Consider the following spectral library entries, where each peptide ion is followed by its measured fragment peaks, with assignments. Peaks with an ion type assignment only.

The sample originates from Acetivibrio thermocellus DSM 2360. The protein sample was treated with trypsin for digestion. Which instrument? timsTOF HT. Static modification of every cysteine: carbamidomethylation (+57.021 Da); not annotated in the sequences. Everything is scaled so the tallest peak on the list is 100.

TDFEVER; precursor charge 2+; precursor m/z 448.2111
```
{217.08, 12.8} (b2+)
{304.16, 6.9} (y2+)
{364.15, 3.6} (b3+)
{386.21, 6.4} (y3-NH3+)
{403.23, 30.5} (y3+)
{493.19, 4.0} (b4+)
{532.27, 56.2} (y4+)
{679.34, 100.0} (y5+)
{776.35, 7.5} (y6-H2O+)
{794.36, 31.7} (y6+)
```
Est. probability: 0.98

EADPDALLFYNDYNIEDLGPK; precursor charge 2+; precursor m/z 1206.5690
```
{244.17, 4.2} (y2+)
{301.19, 15.2} (y3+)
{399.15, 6.7} (internal ADPD)
{414.27, 7.6} (y4+)
{510.18, 11.9} (b5-H2O+)
{510.29, 4.9} (internal PDALL)
{528.19, 4.5} (b5+)
{529.30, 21.8} (y5+)
{581.22, 21.1} (b6-H2O+)
{599.23, 37.7} (b6+)
{658.34, 16.9} (y6+)
{684.32, 7.8} (a7+)
{694.30, 25.3} (b7-H2O+)
{712.32, 89.1} (b7+)
{771.42, 4.3} (y7+)
{807.39, 30.8} (b8-H2O+)
{825.40, 100.0} (b8+)
{885.47, 14.5} (y8+)
{954.45, 12.0} (b9-H2O+)
{972.46, 47.3} (b9+)
{1049.01, 18.0} (y18++)
{1049.52, 27.0} (y18++ iso1)
{1106.52, 11.6} (y19++)
{1117.51, 5.2} (b10-H2O+)
{1135.53, 21.2} (b10+)
{1163.55, 17.4} (y10+)
{1197.56, 12.7} (parent-H2O++)
{1198.06, 28.7} (parent-NH3++)
{1249.57, 8.9} (b11+)
{1277.60, 20.8} (y11+)
{1440.67, 19.0} (y12+)
{1587.74, 12.1} (y13+)
```
Est. probability: 0.99

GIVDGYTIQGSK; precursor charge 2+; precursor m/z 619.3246
```
{272.13, 20.4} (internal VDG)
{291.17, 14.6} (y3+)
{402.20, 23.8} (y4-NH3+)
{419.22, 35.6} (y4+)
{532.31, 43.3} (y5+)
{633.36, 46.5} (y6+)
{835.42, 12.6} (y8-H2O+)
{853.44, 87.6} (y8+)
{950.46, 20.7} (y9-H2O+)
{951.43, 24.0} (y9-NH3+)
{968.47, 100.0} (y9+)
{1067.54, 41.5} (y10+)
```
Est. probability: 0.99